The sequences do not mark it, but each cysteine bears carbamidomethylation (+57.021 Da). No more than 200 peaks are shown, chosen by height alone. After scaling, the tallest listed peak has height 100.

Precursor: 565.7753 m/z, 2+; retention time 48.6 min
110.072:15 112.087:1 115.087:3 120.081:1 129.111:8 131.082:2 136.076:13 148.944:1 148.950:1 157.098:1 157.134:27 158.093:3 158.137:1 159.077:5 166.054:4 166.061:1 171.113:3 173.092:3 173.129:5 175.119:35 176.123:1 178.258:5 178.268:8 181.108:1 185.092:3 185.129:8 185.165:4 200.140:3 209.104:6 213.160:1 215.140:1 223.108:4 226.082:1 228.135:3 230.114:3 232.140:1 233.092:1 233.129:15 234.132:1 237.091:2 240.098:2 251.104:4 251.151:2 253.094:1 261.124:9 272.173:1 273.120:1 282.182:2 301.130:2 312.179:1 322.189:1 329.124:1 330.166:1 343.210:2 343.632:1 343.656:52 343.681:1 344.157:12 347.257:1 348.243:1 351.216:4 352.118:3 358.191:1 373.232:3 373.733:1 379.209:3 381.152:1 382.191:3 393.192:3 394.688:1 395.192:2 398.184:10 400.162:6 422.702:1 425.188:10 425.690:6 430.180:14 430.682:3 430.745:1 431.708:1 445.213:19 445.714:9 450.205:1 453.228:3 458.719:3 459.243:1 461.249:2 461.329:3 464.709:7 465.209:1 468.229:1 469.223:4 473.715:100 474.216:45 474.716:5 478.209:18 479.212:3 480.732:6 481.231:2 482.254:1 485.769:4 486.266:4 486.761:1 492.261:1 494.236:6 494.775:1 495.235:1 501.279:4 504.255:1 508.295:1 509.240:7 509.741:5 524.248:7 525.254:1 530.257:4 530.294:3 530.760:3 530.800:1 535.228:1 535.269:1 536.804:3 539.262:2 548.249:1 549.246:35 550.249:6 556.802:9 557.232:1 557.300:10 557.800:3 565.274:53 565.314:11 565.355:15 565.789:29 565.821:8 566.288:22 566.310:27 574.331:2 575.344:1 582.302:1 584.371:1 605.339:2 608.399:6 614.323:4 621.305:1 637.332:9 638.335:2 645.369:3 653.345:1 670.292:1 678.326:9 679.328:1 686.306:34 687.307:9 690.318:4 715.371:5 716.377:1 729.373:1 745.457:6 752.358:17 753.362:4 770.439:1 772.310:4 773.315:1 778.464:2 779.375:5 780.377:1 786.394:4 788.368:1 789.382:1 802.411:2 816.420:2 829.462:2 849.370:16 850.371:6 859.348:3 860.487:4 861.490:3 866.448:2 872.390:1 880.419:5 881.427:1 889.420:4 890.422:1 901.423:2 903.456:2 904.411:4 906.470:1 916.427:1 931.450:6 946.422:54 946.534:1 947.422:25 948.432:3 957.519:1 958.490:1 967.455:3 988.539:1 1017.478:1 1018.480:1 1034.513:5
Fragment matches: 175.119 [y1 +R], 478.209 [y4 +GMD], 549.246 [y5 +A], 686.306 [y6 +H], 343.656 [y6^2+], 849.370 [y7 +Y], 425.188 [y7^2+], 946.422 [y8 +P], 473.715 [y8^2+], 530.257 [y9^2+ +L], 185.129 [b2 +AL], 282.182 [b3 +P], 582.302 [b5 +YH], 653.345 [b6 +A], 158.093 [y1-17], 273.120 [y2-17], 464.709 [y8-18^2+], 157.134 [a2], 181.108 [internal-HA-28], 209.104 [internal-HA], 233.129 [internal-PY-28], 261.124 [internal-PY], 301.130 [internal-YH], 398.184 [internal-PYH], 469.223 [internal-PYHA], 110.072 [imm(H)], 112.087 [imm(R-17)], 136.076 [imm(Y)], 158.137 [a2 isotope], 176.123 [y1 isotope], 234.132 [internal-PY-28 isotope], 344.157 [y6^2+ isotope], 425.690 [y7^2+ isotope], 465.209 [y8-18^2+ isotope], 474.216 [y8^2+ isotope], 474.716 [y8^2+ 2nd isotope], 479.212 [y4 isotope], 530.760 [y9^2+ isotope], 550.249 [y5 isotope], 687.307 [y6 isotope], 850.371 [y7 isotope], 947.422 [y8 isotope], 948.432 [y8 2nd isotope]
Proposed peptide: ALPYHAGMDR
Match probability: 0.99
Chemical formula: C49H75N15O14S; Theoretical neutral mass: 1129.5339 Da; Error: +1.9 ppm; Explained intensity: 50%; Bond coverage: 7 of 9; Protein's organism: Rhizobium etli; Observed mass: 1129.536 Da; Order not fixed by the main ion series: G7-D9
Probable second peptide in the scan: LGAHDIGYER [z=2] - 171.113 [b2], 379.209 [b4], 494.236 [b5], 524.248 [y4], 637.332 [y5], 752.358 [y6], 889.420 [y7], 1017.478 [y9]

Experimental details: Sample from Rhizobium etli CFN 42. The sample: strain: CFN42; material: free-living cells; setting: free-living culture; time: 6 h growth; medium: minimal medium with ammonium chloride and succinate. enzyme=trypsin. Acquisition: HCD on LTQ.